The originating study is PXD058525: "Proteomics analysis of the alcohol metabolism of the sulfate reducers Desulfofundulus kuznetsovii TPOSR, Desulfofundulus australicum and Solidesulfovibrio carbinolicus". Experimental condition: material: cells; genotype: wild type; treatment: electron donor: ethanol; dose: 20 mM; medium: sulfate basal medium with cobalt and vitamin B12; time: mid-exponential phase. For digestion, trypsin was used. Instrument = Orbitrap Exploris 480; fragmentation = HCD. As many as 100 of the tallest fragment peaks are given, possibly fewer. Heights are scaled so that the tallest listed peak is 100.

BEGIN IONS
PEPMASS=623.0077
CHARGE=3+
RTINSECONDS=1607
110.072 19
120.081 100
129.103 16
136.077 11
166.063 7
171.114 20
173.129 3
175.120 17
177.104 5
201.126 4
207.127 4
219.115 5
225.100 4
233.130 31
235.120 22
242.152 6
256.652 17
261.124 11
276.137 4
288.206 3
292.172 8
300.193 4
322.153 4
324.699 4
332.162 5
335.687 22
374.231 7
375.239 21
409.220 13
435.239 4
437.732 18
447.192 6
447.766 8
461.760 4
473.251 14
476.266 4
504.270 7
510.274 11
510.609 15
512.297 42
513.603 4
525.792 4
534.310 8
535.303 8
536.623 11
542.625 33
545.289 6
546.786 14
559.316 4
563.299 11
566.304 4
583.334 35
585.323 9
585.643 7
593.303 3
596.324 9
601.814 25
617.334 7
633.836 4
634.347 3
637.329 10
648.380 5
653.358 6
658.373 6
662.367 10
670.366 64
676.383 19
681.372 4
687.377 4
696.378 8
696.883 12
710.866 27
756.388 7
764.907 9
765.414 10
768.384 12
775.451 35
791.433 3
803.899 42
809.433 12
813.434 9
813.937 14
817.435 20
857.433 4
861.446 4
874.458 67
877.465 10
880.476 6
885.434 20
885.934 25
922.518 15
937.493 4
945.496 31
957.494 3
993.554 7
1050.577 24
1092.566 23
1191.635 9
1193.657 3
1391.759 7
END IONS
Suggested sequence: IGAPHSIVFAGFSAHSLR
How sure: 99%
Competing matches: n/a
Modified residues: none
Calculated monoisotopic mass: 1865.9901 Da
Precursor mass error: +6.0 ppm
Intensity explained: 70%
Protein: Acetyl-coenzyme A synthetase (acs, A0A4P6HJB5)
Location: 165-182
Order not shown by the fragments: none
Annotation: 175.12 y1; 288.21 y2; 375.24 y3; 512.30 y4; 256.65 y4++; 583.33 y5; 292.17 y5++; 670.37 y6; 335.69 y6++; 817.44 y7; 409.22 y7++; 874.46 y8; 437.73 y8++; 945.50 y9; 473.25 y9++; 1092.57 y10; 546.79 y10++; 1191.64 y11; 596.32 y11++; 1391.76 y13; 696.38 y13++; 764.91 y14++; 813.43 y15++; 542.63 y15+++; 877.47 y17++; 171.11 b2; 242.15 b3; 476.27 b5; 563.30 b6; 676.38 b7; 775.45 b8; 922.52 b9; 461.76 b9++; 993.55 b10; 1050.58 b11; 525.79 b11++; 566.30 y5-NH3; 857.43 y8-NH3; 687.38 y13-H2O++; 756.39 y14-NH3++; 545.29 b6-H2O; 658.37 b7-H2O; 633.84 b13-H2O++; 535.30 a6; 617.33 prec-NH3+++; 173.13 SI-CO internal; 201.13 SI internal; 207.13 PH-CO internal; 219.12 FA internal; 225.10 HS internal; 235.12 PH internal; 276.14 FAG internal; 300.19 SIV internal; 322.15 PHS internal; 435.24 PHSI internal; 534.31 PHSIV internal; 681.37 PHSIVF internal; 110.07 immonium H; 120.08 immonium F; 696.88 y13++ isotope; 765.41 y14++ isotope; 813.94 y15++ isotope